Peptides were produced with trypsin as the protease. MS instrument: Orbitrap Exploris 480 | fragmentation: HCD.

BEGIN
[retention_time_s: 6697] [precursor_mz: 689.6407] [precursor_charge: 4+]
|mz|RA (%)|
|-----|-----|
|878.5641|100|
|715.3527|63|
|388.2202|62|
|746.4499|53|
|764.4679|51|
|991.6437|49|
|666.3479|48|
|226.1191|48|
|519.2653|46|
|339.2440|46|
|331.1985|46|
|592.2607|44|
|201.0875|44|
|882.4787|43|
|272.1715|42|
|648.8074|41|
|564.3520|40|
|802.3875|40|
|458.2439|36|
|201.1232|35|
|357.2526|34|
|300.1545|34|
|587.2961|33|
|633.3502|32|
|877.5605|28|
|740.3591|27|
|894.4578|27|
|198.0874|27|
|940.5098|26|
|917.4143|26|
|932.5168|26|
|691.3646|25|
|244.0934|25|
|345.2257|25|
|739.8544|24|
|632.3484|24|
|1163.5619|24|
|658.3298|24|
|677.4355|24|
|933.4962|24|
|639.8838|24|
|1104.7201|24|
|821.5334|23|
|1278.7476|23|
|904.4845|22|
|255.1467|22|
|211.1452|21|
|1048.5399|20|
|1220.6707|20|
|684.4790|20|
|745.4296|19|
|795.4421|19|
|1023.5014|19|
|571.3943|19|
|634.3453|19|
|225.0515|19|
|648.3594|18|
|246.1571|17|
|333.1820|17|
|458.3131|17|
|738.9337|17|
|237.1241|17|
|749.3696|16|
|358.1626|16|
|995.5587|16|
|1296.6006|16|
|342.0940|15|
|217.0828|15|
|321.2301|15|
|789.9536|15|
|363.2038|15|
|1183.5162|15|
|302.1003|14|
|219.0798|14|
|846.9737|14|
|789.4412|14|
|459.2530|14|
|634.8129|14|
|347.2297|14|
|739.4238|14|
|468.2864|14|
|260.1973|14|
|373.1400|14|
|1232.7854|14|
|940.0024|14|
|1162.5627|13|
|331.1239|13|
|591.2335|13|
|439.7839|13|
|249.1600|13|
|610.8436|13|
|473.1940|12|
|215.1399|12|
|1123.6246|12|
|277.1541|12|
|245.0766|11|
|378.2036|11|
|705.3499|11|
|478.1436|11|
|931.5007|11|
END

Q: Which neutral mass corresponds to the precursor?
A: With 1.00728 as the proton mass, (m/z − 1.00728) × 4 = 2754.534 Da.

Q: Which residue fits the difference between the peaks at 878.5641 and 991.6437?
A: The spacing comes out at 113.0796. That corresponds to leucine or isoleucine (L/I), residue mass 113.0841.

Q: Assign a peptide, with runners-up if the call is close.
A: KPIPQLSLADDTDEQLLGHLLIVAR
Confidence: confident
Other candidates: none in contention

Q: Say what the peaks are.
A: 878.5641 [y8]; 746.4499 [b7-H2O]; 764.4679 [b7]; 991.6437 [y9]; 339.2440 [b3]; 564.3520 [b5]; 633.3502 [y23++++]; 877.5605 [b8]; 940.5098 [y17++ 13C]; 691.3646 [b19+++]; 345.2257 [y3]; 677.4355 [b6]; 1104.7201 [y10]; 821.5334 [y7]; 904.4845 [y16++]; 684.4790 [y6]; 571.3943 [y5]; 246.1571 [y2]; 458.3131 [y4]; 738.9337 [y13++]; 321.2301 [b3-H2O]; 302.1003 [ADD internal]; 846.9737 [y15++]; 1232.7854 [y11]; 940.0024 [y17++]; 439.7839 [y8++]; 931.5007 [y17-NH3++]
Probable co-eluting peptide: AEVYSHVHMELISVDQDSGAEWPR, charge 4, m/z 689.58; its peaks: 201.0875 [b2]; 272.1715 [y2]; 300.1545 [b3]; 587.2961 [y4]; 658.3298 [y5]; 715.3527 [y6]; 802.3875 [y7]; 917.4143 [y8]; 1183.5162 [b10]; 1296.6006 [b11]